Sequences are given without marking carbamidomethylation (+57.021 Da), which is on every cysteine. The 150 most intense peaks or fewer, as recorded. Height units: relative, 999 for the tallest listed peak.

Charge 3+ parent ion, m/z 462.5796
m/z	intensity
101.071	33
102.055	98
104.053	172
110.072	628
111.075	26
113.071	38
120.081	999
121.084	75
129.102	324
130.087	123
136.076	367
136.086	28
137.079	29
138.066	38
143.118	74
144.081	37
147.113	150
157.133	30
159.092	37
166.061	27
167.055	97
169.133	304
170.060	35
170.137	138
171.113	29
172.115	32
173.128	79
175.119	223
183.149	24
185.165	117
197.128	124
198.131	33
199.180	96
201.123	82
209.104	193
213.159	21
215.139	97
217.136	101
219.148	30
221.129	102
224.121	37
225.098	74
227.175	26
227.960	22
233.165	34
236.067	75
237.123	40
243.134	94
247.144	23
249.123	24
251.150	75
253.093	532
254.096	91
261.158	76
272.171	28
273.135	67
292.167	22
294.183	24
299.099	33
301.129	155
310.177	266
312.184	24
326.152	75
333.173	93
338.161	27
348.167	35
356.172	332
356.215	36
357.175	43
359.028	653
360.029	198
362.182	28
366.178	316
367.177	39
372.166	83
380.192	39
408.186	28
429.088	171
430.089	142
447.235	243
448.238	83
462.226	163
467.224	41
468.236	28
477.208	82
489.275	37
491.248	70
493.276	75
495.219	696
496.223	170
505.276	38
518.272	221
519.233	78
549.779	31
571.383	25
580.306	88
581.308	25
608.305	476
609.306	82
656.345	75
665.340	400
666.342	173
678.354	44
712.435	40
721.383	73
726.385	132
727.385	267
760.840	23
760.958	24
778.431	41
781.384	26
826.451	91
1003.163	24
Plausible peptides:
1. DHIELIFAHYK, almost certain
Modifications: none
Formula: C66H96N16O17
Calculated mass: 1384.7139 Da
Backbone bonds with an ion: 9 of 10
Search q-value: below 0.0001
Protein: non-specific serine/threonine protein kinase (MXAN_2680, Q1D8X6)
Protein's organism: Myxococcus xanthus
Measured neutral mass: 1384.717 Da
Order taken from the database: D1-H2
Fragment matches:
immonium E: 102.055
immonium H: 110.072
immonium H isotope: 111.075
immonium F: 120.081
immonium F isotope: 121.084
y1-18: 129.102
y1-17: 130.087
immonium Y: 136.076
immonium Y isotope: 137.079
y1: 147.113
LI-28 internal: 199.180
AH internal: 209.104
IE-28 internal: 215.139
y3^2+: 224.121
a2: 225.098
LI internal: 227.175
IF-28 internal: 233.165
IE internal: 243.134
HI internal: 251.150
b2: 253.093
b2 isotope: 254.096
IF internal: 261.158
HY-28 internal: 273.135
y2-18: 292.167
HY internal: 301.129
y2: 310.177
y5^2+: 333.173
b3-18: 348.167
FAH internal: 356.172
IEL internal: 356.215
FAH internal isotope: 357.175
HIE-18 internal: 362.182
b3: 366.178
AHY internal: 372.166
HIE internal: 380.192
y3: 447.235
y3 isotope: 448.238
a4: 467.224
b4-18: 477.208
HIEL internal: 493.276
b4: 495.219
b4 isotope: 496.223
y4: 518.272
FAHY internal: 519.233
a5: 580.306
a5 isotope: 581.308
b5: 608.305
b5 isotope: 609.306
y5: 665.340
y5 isotope: 666.342
b6: 721.383
y6: 778.431

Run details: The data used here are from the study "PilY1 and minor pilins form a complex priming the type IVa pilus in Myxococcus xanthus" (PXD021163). The sample under study is from Myxococcus xanthus DK 1622. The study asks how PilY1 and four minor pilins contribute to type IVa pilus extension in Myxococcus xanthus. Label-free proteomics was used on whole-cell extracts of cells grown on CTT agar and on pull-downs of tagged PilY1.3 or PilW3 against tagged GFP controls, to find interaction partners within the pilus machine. Recorded for this sample: strain: DK1622 derivative. The digesting enzyme was trypsin. Instrument: Q Exactive.